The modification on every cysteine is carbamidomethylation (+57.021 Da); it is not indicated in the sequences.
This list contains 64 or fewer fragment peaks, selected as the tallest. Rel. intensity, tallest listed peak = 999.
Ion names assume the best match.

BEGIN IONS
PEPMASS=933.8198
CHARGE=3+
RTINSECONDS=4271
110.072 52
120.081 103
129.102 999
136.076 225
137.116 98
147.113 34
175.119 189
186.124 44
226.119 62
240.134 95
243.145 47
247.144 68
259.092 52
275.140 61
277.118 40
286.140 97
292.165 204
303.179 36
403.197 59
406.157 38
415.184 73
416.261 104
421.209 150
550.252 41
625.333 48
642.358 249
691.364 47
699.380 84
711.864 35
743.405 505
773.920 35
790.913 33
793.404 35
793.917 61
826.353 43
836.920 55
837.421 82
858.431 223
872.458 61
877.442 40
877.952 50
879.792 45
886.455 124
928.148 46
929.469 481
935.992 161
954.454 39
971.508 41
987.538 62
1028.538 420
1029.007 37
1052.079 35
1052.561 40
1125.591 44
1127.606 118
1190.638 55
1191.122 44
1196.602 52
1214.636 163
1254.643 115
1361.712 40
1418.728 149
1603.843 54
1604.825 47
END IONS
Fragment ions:
175.119 y1 +R
303.179 y2 +Q
416.261 y3 +L
642.358 y5 +PE
743.405 y6 +T
858.431 y7 +D
929.469 y8 +A
1028.538 y9 +V
1127.606 y10 +V
1214.636 y11 +S
1361.712 y12 +F
1418.728 y13 +G
773.920 y14²⁺ +K
1603.843 y15 +G
987.538 y18²⁺ +KNK
1125.591 y20²⁺ +FE
1254.643 y22²⁺ +EE
292.165 b2 +YK
421.209 b3 +E
550.252 b4 +E
954.454 b7 +FEK
1196.602 b9 +NK
691.364 b11²⁺ +GK
793.404 b13²⁺ +GF
836.920 b14²⁺ +S
886.455 b15²⁺ +V
935.992 b16²⁺ +V
971.508 b17²⁺ +A
625.333 y5-NH3
793.917 y15-NH3²⁺
275.140 b2-NH3
403.197 b3-H2O
877.442 b15-H2O²⁺
928.148 prec-NH3³⁺
186.124 KG internal
243.145 KN internal
259.092 EE internal
277.118 EF internal
286.140 VAD internal
120.081 Imm-F
136.076 Imm-Y
837.421 b14²⁺ iso1
Proposed peptide: YKEEFEKNKGKGFSVVADTPELQR, secure
Molecular formula: C125H195N33O40; Theoretical neutral mass: 2798.4239 Da; Matched intensity: 70%; Bond coverage: 19 of 23; Protein: LIM and SH3 domain protein 1 (LASP1, Q14847); Position in protein: 86-109; Stretches of unproven order: Y1-K2, F5-E6, N8-K9, P20-E21

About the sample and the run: The sample is from Homo sapiens. Recorded for this sample: material: breast tumour tissue (FFPE) spiked with super-SILAC mix. Cleaved with trypsin. For these spectra the fragmentation method was HCD.